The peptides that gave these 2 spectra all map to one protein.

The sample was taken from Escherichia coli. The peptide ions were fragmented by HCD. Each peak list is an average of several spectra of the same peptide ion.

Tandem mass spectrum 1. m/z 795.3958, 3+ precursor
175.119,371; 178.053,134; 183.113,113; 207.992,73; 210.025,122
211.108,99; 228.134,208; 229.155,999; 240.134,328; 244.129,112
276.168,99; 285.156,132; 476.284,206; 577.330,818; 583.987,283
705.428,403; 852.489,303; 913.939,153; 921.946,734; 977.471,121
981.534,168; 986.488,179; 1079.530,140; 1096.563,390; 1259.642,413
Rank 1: LNGEKPTQEQYDEFKTTVTR, probability 99%
Fragment ions: 175.119 = y1, 211.108 = b2-NH3, 228.134 = b2, 276.168 = y2, 285.156 = b3, 476.284 = y4, 577.330 = y5, 705.428 = y6, 852.489 = y7, 921.946 = y15^2, 977.471 = y16-NH3^2, 981.534 = y8, 1079.530 = y9-NH3, 1096.563 = y9, 1259.642 = y10

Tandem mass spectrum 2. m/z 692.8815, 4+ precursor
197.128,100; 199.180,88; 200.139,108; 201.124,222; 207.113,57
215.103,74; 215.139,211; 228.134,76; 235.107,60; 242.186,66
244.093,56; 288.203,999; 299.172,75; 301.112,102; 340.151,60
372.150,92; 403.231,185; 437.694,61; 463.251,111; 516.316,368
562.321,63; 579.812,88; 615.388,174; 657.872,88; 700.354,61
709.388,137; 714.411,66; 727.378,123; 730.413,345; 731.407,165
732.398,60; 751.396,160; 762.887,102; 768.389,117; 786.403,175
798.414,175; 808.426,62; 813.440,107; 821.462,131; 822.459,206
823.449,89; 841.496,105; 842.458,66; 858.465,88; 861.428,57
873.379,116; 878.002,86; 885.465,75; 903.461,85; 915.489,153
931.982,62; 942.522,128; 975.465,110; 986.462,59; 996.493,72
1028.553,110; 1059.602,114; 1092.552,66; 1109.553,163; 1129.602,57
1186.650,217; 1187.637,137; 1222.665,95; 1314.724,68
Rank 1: LTLNGDTAVELDVLKGTLGQDVIDIR, probability 99%
Fragment ions: 197.128 = b2-H2O, 200.139 = internal LN-CO, 215.103 = internal DV, 215.139 = b2, 228.134 = internal LN, 242.186 = internal LK, 244.093 = internal QD, 288.203 = y2, 299.172 = internal LGQ, 301.112 = internal GQD, 403.231 = y3, 516.316 = y4, 615.388 = y5, 657.872 = y12^2, 714.411 = y13^2, 730.413 = y6, 731.407 = y6 iso1, 768.389 = b8-H2O, 786.403 = b8, 821.462 = y15^2, 858.465 = y7, 878.002 = y16^2, 885.465 = b9, 915.489 = y8, 942.522 = y17^2, 996.493 = b10-H2O, 1028.553 = y9, 1129.602 = y10, 1186.650 = y11, 1187.637 = y11 iso1, 1314.724 = y12

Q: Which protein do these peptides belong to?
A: Citrate synthase (gltA, P0ABH7).

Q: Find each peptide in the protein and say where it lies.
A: LTLNGDTAVELDVLKGTLGQDVIDIR (8-33), LNGEKPTQEQYDEFKTTVTR (91-110).

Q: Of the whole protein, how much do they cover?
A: Out of 427 residues, 46; that is 11%.